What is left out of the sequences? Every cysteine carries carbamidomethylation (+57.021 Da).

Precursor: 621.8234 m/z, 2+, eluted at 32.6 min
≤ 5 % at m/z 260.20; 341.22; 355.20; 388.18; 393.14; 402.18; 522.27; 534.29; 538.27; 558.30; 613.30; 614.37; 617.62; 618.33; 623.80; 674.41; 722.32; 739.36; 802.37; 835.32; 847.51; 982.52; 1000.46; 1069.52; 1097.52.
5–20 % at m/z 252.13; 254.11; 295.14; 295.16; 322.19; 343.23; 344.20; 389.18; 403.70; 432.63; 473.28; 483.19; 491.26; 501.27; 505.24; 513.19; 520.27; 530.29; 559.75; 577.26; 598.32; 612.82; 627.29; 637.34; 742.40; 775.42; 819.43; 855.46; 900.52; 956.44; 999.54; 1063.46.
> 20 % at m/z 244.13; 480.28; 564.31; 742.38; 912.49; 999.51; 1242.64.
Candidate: DKSGIFDGYIK
Reliability: 99%
Precursor mass error: +2.4 ppm; Backbone bonds with an ion: 7 of 10; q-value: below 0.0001; Source protein: D-3-phosphoglycerate dehydrogenase (serA-1, Q57BJ5); Taxon: Brucella abortus
What each peak is:
* 244.13 = b2
* 260.20 = y2
* 388.18 = b4
* 402.18 = b8-NH3++
* 473.28 = a5
* 480.28 = y4
* 483.19 = FDGY internal
* 491.26 = y9-H2O++
* 501.27 = b5
* 564.31 = y10++
* 612.82 = prec-H2O++
* 613.30 = prec-NH3++
* 742.38 = y6
* 802.37 = b8-H2O
* 855.46 = y7
* 912.49 = y8
* 999.51 = y9
* 1242.64 = prec

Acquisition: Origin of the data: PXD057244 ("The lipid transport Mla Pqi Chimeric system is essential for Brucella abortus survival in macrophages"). The sample derives from Brucella abortus. Sample conditions: material: cell lysate; extract: Strep-tag affinity pull-down of MpcA (MagStrep XT beads). The sample was digested using trypsin. Acquisition instrument: timsTOF Pro.